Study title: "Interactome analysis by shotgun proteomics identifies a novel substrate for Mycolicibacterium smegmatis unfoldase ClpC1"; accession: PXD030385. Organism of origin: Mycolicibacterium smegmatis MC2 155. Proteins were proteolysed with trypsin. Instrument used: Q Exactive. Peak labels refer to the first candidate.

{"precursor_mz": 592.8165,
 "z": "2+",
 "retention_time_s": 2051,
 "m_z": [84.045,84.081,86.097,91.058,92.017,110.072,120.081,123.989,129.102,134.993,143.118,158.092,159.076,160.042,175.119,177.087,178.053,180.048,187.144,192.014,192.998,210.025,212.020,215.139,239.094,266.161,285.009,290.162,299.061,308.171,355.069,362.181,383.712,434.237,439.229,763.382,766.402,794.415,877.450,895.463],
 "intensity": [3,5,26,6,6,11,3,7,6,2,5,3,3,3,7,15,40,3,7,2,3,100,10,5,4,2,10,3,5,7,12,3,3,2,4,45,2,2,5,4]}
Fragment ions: 84.08 imm(K-NH3), 86.10 imm(L/I), 110.07 imm(H), 143.12 a2, 159.08 y2-H2O, 177.09 y2, 290.16 b3-H2O, 308.17 b3, 439.23 y9(2+), 794.42 b8, 895.46 b9
Sequence: AVHKGDSVTITG
Assignment confidence: leaning